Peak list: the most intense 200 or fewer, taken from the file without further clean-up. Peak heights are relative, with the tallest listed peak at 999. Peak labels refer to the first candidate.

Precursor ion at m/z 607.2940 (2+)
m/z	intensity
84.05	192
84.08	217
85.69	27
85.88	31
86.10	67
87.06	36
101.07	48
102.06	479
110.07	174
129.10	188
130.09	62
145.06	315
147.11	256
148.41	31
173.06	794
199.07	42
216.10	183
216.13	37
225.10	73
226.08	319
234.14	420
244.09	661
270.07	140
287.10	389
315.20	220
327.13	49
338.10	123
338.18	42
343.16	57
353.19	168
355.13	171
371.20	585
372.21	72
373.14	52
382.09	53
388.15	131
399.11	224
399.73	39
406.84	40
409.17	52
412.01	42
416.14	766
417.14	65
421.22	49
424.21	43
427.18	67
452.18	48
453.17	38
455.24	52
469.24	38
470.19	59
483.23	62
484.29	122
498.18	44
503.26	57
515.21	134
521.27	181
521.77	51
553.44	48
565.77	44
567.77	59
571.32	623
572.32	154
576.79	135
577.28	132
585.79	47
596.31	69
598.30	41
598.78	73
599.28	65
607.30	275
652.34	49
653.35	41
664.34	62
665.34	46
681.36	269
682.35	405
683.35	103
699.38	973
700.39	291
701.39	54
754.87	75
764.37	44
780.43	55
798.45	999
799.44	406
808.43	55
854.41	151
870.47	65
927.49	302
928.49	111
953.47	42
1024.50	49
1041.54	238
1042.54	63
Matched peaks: imm E-H2O (84.05), imm K-NH3 (84.08), imm L/I (86.10), imm N (87.06), imm Q (101.07), imm E (102.06), imm H (110.07), y1-H2O (129.10), y1-NH3 (130.09), a1 (145.06), y1 (147.11), b1 (173.06), int QS (216.10), y2-H2O (216.13), int HS (225.10), int NE-H2O (226.08), y2 (234.14), int NE (244.09), b2-NH3 (270.07), b2 (287.10), int SLH (338.18), int NEV (343.16), y3-H2O (353.19), y3 (371.20), y3 iso1 (372.21), a3 (388.15), b3-NH3 (399.11), y7^2+ (399.73), b3 (416.14), b3 iso1 (417.14), y8-H2O^2+ (455.24), y4 (484.29), b4-NH3 (498.18), b4 (515.21), y9^2+ (521.27), y9^2+ iso1 (521.77), y5 (571.32), y5 iso1 (572.32), precursor-NH3^2+ (598.78), precursor-NH3^2+ iso1 (599.28), precursor^2+ (607.30), y6-H2O (681.36), y6-NH3 (682.35), y6 (699.38), y7 (798.45), y7 iso1 (799.44), y8 (927.49), y8 iso1 (928.49), y9-NH3 (1024.50), y9 (1041.54), y9 iso1 (1042.54)
Match: (carb)-ENEVQSLHSK
Probability correct: 99%
PTMs: carbamylation on the N-terminus; Chemical formula: C49H80N16O20; Calculated mass: 1212.5735 Da; Backbone bonds with an ion: 9 of 9; Protein match: Kinectin (KTN1, Q86UP2); Observed mass: 1212.573 Da

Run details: Species: Homo sapiens. The sample: strain: U2OS; treatment: hydroxyurea; time: 24 h; extract: His10-SUMO-2 conjugate purification (denaturing). The proteins were cleaved with trypsin. Peptides were fragmented with HCD.